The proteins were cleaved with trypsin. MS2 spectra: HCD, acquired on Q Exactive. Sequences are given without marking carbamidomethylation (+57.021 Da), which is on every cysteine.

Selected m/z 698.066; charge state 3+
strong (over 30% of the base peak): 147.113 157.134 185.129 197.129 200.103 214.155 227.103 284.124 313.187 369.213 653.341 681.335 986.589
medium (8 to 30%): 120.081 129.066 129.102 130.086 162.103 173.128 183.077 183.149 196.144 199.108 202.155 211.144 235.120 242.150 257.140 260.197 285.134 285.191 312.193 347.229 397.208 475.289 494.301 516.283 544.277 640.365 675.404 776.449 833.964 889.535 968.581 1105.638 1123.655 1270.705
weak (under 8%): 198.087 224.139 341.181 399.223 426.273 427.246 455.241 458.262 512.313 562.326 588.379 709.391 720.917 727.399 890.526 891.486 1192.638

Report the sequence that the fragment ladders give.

Precursor: m/z 698.066; charge: 3+; neutral mass: 2091.176 Da.

Take water plus a proton (19.018) as the start and read the y series from the C-terminus:
y1 147.113: +128.095 = K
y2 260.197: +113.084 = L/I
y3 347.229: +87.032 = S
y4 475.289: +128.060 = Q
y5 588.379: +113.090 = L/I
y6 675.404: +87.025 = S
y7 776.449: +101.045 = T
y8 889.535: +113.086 = L/I
y9 986.589: +97.054 = P
y10 1123.655: +137.066 = H
y11 1270.705: +147.050 = F
Step from the last y ion to MH+: 821.48 = a gap (residues unknown)

The b-ion series, read from the N-terminus, with a start of 1.007 (one proton):
b2 185.129: +184.122 = a gap, perhaps A + L/I
b3 313.187: +128.058 = Q
b4 426.273: +113.086 = L/I
b? 709.391: +283.118 = a gap, perhaps P + W

From b 709.391, y 1270.705 and the neutral mass: 113.09 = L/I

These singly charged ions give only part of the sequence: [184.122 Da]QL[283.118 Da]LFHPLTSLQSLK. Mass does not tell L from I, so L stands for either.

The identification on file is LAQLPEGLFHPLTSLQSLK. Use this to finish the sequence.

Gap 184.122 -> LA (184.121)
Gap 283.118 -> PEG (283.117)
Total: 2091.173 Da calculated, 2091.176 Da from the precursor.

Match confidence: high
Fragment assignments: 120.08 is F immonium; 129.10 is y1-H2O; 130.09 is y1-NH3; 147.11 is y1; 157.13 is a2; 183.15 is int(LP-CO); 185.13 is b2; 199.11 is int(PE-CO); 200.10 is int(AQ); 211.14 is int(LP); 214.16 is int(QL-CO); 227.10 is int(PE); 235.12 is int(HP); 242.15 is int(QL); 257.14 is int(FH-CO); 260.20 is y2; 284.12 is int(PEG); 285.13 is int(FH); 285.19 is a3; 312.19 is int(PLT); 313.19 is b3; 347.23 is y3; 397.21 is int(LPEG); 399.22 is int(PLTS); 426.27 is b4; 455.24 is int(GLFH); 458.26 is y4-NH3; 475.29 is y4; 544.28 is int(PEGLF); 562.33 is y10++; 588.38 is y5; 640.37 is int(PLTSLQ); 675.40 is y6; 681.34 is int(PEGLFH); 709.39 is b7; 720.92 is y13++; 776.45 is y7; 833.96 is y15++; 889.54 is y8; 968.58 is y9-H2O; 986.59 is y9; 1105.64 is y10-H2O; 1123.66 is y10; 1270.71 is y11